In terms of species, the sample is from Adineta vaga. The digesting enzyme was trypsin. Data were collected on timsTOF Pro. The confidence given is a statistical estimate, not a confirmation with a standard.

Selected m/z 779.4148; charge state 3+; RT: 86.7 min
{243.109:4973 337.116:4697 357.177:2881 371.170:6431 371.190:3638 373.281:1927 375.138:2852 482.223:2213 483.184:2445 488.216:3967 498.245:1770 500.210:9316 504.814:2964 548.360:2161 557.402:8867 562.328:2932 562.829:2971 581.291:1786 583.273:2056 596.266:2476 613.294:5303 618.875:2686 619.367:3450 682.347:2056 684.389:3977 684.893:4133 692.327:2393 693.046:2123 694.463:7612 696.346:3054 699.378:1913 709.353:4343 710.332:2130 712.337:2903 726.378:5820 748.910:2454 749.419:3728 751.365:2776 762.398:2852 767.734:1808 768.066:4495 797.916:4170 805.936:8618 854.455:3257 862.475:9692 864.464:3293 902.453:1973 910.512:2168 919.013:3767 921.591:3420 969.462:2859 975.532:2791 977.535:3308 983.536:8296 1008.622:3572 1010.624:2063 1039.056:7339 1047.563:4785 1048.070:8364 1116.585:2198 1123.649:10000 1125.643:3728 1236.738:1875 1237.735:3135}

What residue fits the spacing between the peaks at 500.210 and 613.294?
Subtraction gives 113.084, which matches the residue mass of leucine or isoleucine (L/I) (113.084).

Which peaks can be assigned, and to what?
373.28 y3, 557.40 y5, 694.46 y6, 921.59 y8, 1008.62 y9, 504.81 y9++, 1123.65 y10, 562.33 y10++, 1236.74 y11, 618.88 y11++, 684.39 y12++, 748.91 y13++, 805.94 y14++, 862.48 y15++, 919.01 y16++, 983.54 y17++, 1047.56 y18++, 243.11 b2, 371.17 b3, 500.21 b4, 613.29 b5, 726.38 b6, 969.46 b8, 910.51 y16-NH3++, 1039.06 y18-NH3++, 483.18 b4-NH3, 596.27 b5-NH3, 709.35 b6-NH3, 357.18 internal LNE, 371.19 internal QEL, 488.22 internal LNEM, 562.83 y10++ isotope, 684.89 y12++ isotope, 1048.07 y18++ isotope

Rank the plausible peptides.
NQQELLNEMIDSNIHAILIK - 99%